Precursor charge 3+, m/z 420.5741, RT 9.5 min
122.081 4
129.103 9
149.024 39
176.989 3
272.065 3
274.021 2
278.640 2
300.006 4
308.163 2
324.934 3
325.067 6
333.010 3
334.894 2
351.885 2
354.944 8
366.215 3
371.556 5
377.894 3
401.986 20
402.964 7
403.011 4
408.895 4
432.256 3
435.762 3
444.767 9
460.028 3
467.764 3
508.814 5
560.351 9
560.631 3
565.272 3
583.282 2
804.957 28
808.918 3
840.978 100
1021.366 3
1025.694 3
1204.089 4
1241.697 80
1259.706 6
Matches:
* ENKGTAVKKRE (probable)
Chemical formula: C52H94N18O18; Theoretical neutral mass: 1258.6993 Da; Bonds covered: 4 of 10; Precursor neutral mass: 1258.700 Da
Ion assignments:
y3 432.256
y8-H2O²⁺ 435.762
y8²⁺ 444.767
y9²⁺ 508.814
y4 560.351
b6-H2O 583.282
precursor 1259.706

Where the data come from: Material from Escherichia coli was analysed. Experimental condition: material: SDS-PAGE gel band of in vitro translated DHFR (PURE system); extract: in-gel Asp-N digest. Proteins were cut into peptides with Asp-N. What were the spectra measured on? Orbitrap Exploris 480.